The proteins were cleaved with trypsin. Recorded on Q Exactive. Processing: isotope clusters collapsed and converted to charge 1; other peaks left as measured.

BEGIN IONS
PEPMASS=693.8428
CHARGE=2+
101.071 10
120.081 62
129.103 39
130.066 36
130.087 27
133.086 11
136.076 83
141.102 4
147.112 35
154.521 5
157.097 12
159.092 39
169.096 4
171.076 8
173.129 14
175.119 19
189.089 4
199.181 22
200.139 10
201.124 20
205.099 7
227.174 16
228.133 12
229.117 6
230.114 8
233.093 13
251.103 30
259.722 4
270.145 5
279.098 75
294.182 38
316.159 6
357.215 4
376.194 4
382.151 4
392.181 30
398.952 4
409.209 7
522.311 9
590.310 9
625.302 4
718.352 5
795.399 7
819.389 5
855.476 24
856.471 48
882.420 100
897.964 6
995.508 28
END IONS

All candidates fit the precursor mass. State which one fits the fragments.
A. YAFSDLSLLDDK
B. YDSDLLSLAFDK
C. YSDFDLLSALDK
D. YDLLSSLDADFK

Chosen: D (YDLLSSLDADFK).

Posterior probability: 99%
Annotated peaks: 882.420 (y8), 136.076 (imm. Y), 279.098 (b2), 120.081 (imm. F), 129.103 (y1-H2O), 294.182 (y2), 147.112 (y1), 392.181 (b3), 251.103 (a2), 995.508 (y9), 130.087 (y1-NH3), 199.181 (int LL-CO), 201.124 (int LS), 227.174 (int LL), 173.129 (int LS-CO), 409.209 (y3), 795.399 (y7), 229.117 (int DL)